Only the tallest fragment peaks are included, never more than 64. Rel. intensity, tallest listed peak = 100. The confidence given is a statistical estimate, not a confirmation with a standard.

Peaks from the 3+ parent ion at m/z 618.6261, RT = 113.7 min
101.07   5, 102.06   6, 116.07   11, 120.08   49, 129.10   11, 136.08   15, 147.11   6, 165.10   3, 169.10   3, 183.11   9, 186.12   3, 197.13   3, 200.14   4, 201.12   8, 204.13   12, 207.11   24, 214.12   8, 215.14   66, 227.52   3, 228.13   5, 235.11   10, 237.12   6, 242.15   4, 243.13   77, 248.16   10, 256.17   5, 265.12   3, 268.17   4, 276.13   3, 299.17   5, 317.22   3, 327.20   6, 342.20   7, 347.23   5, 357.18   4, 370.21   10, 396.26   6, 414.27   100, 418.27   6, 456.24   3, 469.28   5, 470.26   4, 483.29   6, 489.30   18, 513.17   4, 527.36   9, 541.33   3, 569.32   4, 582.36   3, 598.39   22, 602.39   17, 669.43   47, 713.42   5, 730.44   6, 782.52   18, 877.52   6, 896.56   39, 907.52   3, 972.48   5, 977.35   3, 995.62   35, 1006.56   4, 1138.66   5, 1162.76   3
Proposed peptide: SFYSM(+15.99)DTEFQLAAVTK
P(correct): 99%
Other possibilities: -
Cleavages seen: 10 of 15 | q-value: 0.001 | Protein: Protein MSS51, mitochondrial (MSS51, P32335) | Taxon: Saccharomyces cerevisiae | Observed mass: 1852.856 Da | Residues the ladder does not order: S1-F2, Y3-T7
Fragment ions:
147.11 → y1
248.16 → y2
347.23 → y3
418.27 → y4
489.30 → y5
602.39 → y6
730.44 → y7
877.52 → y8
1006.56 → y9
235.11 → b2
977.35 → b8
129.10 → y1-H2O
116.07 → y2-NH3(2+)
201.12 → y4-NH3(2+)
713.42 → y7-NH3
207.11 → a2
242.15 → AAV internal
256.17 → LAA internal
513.17 → YSM(+15.99)D internal
101.07 → immonium Q
102.06 → immonium E
120.08 → immonium F
136.08 → immonium Y

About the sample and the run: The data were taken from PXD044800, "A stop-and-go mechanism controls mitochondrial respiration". The biological source of the sample is Saccharomyces cerevisiae. Sample conditions: material: mitochondria. Digest: trypsin. Acquired on Orbitrap Exploris 480.